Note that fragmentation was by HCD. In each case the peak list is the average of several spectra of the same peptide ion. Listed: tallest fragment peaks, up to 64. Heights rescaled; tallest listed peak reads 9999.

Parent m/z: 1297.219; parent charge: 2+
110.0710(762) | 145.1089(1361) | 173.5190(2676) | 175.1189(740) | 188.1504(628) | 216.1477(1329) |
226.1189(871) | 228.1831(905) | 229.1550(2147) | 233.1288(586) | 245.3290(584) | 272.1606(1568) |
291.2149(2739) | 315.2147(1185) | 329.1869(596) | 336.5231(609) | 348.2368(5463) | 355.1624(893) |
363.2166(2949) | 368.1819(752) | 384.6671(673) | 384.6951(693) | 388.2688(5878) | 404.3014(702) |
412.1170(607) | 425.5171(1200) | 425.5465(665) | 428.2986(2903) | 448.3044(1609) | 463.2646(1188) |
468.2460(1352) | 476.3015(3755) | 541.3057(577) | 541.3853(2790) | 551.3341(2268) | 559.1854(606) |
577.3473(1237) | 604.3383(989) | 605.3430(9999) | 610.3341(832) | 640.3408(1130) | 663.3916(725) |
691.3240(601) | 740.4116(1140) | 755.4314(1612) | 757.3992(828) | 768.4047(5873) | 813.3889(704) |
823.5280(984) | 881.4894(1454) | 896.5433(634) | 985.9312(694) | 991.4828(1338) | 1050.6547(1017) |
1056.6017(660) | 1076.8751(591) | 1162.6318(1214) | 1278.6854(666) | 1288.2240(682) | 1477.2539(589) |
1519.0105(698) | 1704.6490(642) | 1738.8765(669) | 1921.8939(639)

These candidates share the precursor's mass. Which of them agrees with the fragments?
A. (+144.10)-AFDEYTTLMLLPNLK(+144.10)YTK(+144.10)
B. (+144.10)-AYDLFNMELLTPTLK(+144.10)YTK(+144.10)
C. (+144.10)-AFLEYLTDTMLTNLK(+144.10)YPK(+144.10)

Answer: C

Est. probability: 0.99
Ions assigned:
whole tag 145.1089
a1 188.1504
b1 216.1477
y1 291.2149
int LTN 329.1869
b2 363.2166
y2 388.2688
a3 448.3044
b3 476.3015
y3 551.3341
a4 577.3473
b4 605.3430
int NLK(+144.10)Y 663.3916
a5 740.4116
b5 768.4047
y4 823.5280
b6 881.4894
y6 1050.6547
precursor-H2O 2+ 1288.2240